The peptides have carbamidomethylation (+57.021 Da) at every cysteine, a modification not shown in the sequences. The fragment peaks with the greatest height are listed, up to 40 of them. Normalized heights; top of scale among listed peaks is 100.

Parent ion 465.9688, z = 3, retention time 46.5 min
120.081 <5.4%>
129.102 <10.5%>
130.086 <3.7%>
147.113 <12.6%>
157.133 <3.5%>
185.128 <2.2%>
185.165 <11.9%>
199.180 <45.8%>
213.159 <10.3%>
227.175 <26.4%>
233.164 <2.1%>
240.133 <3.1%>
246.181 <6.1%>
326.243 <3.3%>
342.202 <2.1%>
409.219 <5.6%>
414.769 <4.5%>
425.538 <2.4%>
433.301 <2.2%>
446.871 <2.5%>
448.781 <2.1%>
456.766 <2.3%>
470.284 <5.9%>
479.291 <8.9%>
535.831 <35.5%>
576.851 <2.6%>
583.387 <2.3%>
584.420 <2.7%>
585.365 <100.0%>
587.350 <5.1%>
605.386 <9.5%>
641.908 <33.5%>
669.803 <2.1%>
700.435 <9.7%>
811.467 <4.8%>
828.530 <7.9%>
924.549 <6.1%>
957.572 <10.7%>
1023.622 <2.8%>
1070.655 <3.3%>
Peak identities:
mz,ion
129.102,y1-H2O
130.086,y1-NH3
147.113,y1
185.165,int(LV-CO)
199.180,a2
213.159,int(LV)
227.175,b2
246.181,y2
326.243,b3
342.202,int(VLE)
414.769,y7++
470.284,y8-H2O++
479.291,y8++
535.831,y9++
576.851,y10-NH3++
585.365,y10++
587.350,y5
641.908,y11++
700.435,y6
828.530,y7
957.572,y8
1070.655,y9
Sequences that fit: {"ILVLEKLNNLVK": "confident"}
Molecular formula: C65H118N16O17; Calculated mass: 1394.8861 Da; Error: -1.1 ppm; Share of listed intensity explained: 85%; Order not shown by the fragments: N8-L10

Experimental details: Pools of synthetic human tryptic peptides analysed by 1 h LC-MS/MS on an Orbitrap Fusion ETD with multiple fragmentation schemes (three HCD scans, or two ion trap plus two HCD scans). Recorded for this sample: run type: standard. Fragment ions were generated by HCD. Material: synthetic peptides.